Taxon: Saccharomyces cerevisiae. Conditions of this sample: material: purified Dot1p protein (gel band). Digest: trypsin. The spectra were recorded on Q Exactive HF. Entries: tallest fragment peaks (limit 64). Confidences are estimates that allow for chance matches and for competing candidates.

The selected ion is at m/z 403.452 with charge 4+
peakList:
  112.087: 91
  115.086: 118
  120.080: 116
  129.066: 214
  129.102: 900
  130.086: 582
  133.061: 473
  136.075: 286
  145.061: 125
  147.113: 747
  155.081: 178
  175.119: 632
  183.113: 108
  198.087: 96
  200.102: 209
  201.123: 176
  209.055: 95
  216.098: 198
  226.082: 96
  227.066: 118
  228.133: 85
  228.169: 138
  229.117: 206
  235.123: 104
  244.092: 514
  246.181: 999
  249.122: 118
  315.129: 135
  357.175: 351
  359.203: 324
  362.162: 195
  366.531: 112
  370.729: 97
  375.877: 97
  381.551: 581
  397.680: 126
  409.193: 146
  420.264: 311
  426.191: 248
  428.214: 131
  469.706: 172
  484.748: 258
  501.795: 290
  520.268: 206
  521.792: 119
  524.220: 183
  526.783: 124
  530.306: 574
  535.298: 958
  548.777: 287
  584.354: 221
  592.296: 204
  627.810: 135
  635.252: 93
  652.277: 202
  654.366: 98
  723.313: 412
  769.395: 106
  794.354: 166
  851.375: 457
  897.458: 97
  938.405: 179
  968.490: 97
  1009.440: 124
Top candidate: IDQASGAAQDRHDVK
Certainty: firm
Alternatives: none
Theoretical neutral mass: 1609.7808 Da; Intensity explained: 41%; Backbone bonds with an ion: 11 of 14; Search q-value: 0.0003; Organism: Saccharomyces cerevisiae
Marked peaks: 147.113 [y1], 246.181 [y2], 654.366 [y5], 769.395 [y6], 897.458 [y7], 968.490 [y8], 484.748 [y8++], 520.268 [y9++], 548.777 [y10++], 592.296 [y11++], 627.810 [y12++], 229.117 [b2], 357.175 [b3], 428.214 [b4], 129.102 [y1-H2O], 130.086 [y1-NH3], 228.169 [y2-H2O], 201.123 [a2], 198.087 [int(ASG-H2O)], 200.102 [int(GAA)], 216.098 [int(ASG)], 315.129 [int(DQA)], 409.193 [int(DRH)], 524.220 [int(DRHD)], 112.087 [imm R-NH3]